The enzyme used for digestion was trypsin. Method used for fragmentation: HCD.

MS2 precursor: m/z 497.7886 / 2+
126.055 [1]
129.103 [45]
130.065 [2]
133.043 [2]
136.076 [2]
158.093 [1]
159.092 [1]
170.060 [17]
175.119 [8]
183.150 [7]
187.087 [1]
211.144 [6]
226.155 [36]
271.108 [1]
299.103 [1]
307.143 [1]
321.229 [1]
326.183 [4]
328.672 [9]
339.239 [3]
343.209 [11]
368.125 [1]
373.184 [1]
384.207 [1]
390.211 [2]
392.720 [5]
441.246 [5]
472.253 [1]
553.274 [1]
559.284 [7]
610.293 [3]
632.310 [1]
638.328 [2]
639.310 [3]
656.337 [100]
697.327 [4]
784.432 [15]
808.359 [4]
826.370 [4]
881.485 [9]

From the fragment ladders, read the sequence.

Neutral precursor mass: 993.563 Da, from m/z 497.7886 at charge 2+.

y-ion ladder, read starting at the C-terminus, from H2O plus a proton (19.018):
y1 175.119: +156.101 = R
y3 343.209: +168.090 = a gap (could be A + P, in either order)
y4 472.253: +129.044 = E
y5 559.284: +87.031 = S
y6 656.337: +97.053 = P
y7 784.432: +128.095 = K
y8 881.485: +97.053 = P
Subtracting the last y ion from MH+: 113.08 = L/I

b ladder, read from the N-terminal end, beginning with a proton (1.007):
b2 211.144: +210.137 = a gap (could be L/I + P, in either order)
b3 339.239: +128.095 = K

So far the sequence reads LPKPSE<gap 168.090>R, with masses in place of the unread parts. Leu and Ile weigh the same, so both are written L.

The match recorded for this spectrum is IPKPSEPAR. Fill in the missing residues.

168.090 = PA (calculated 168.090)
The whole peptide comes to 993.561 Da, against 993.563 measured.

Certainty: 99%
Fragment matches: y_1-NH3 at 158.093; y_1 at 175.119; a_2 at 183.150; b_2 at 211.144; internal PK at 226.155; b_3-H2O at 321.229; y_3-NH3 at 326.183; y_6++ at 328.672; b_3 at 339.239; y_3 at 343.209; y_7-NH3++ at 384.207; y_7++ at 392.720; y_8++ at 441.246; y_4 at 472.253; y_5 at 559.284; y_6-H2O at 638.328; y_6-NH3 at 639.310; y_6 at 656.337; y_7 at 784.432; y_8 at 881.485